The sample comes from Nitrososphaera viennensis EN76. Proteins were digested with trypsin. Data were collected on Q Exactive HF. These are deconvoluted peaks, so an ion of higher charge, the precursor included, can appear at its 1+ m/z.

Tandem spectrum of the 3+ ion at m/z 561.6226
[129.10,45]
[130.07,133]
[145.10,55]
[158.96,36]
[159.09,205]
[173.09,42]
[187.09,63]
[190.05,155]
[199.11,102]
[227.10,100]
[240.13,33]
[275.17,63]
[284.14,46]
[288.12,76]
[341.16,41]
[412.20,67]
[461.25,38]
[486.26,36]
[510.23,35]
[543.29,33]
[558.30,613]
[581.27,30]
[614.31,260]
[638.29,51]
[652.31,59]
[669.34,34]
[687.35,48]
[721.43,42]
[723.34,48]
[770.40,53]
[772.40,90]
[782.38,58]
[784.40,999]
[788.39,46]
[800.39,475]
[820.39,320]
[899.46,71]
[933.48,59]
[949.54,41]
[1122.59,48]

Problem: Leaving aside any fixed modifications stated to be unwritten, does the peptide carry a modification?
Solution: None to report.

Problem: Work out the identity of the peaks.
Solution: 275.17: y3 | 461.25: y4 | 558.30: y5 | 687.35: y6 | 784.40: y7 | 486.26: b4 | 614.31: b6 | 800.39: b7 | 899.46: b8 | 129.10: y1-H2O | 669.34: y6-H2O | 240.13: b2-H2O | 782.38: b7-H2O | 772.40: a7 | 199.11: internal-PE-CO | 227.10: internal-PE | 284.14: internal-PW | 341.16: internal-PWG | 412.20: internal-PWGA | 510.23: internal-PEPW | 638.29: internal-PEPWGA | 159.09: imm. W

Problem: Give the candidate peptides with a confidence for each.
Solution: KEIDGAWVPEPWGAK (prob. 0.99)

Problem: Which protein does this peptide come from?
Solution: ABC uptake transporter, substrate-binding protein (NVIE_024150, A0A060HND3), residues 208 to 222.